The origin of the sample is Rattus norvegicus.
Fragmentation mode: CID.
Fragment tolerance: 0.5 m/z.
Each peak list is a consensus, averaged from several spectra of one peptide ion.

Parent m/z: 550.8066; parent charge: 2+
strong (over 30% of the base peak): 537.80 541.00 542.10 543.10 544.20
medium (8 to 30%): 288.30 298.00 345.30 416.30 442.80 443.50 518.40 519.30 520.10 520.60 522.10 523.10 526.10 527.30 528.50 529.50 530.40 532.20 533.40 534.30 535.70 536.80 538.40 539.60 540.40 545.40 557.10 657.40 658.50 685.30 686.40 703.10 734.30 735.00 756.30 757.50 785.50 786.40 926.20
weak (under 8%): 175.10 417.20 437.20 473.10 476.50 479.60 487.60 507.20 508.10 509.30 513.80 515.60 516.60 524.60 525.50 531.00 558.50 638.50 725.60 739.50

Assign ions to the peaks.
y1 +R 175.10
y2 +L 288.30
y3 +G 345.30
y4 +A 416.30
y6 +IQ 657.40
y7 +Q 785.50
y8^2+ +V 442.80
b6 685.30
b7 +A 756.30
b7-NH3 739.50
p-H2O^2+ 542.10
y4 isotope 417.20
y6 isotope 658.50
y7 isotope 786.40

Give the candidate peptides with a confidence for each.
  DTVQIQAGLR	almost certain, 99%

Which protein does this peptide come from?
Voltage-dependent L-type calcium channel subunit alpha-1S (Cacna1s, Q02485), residues 1551 to 1560.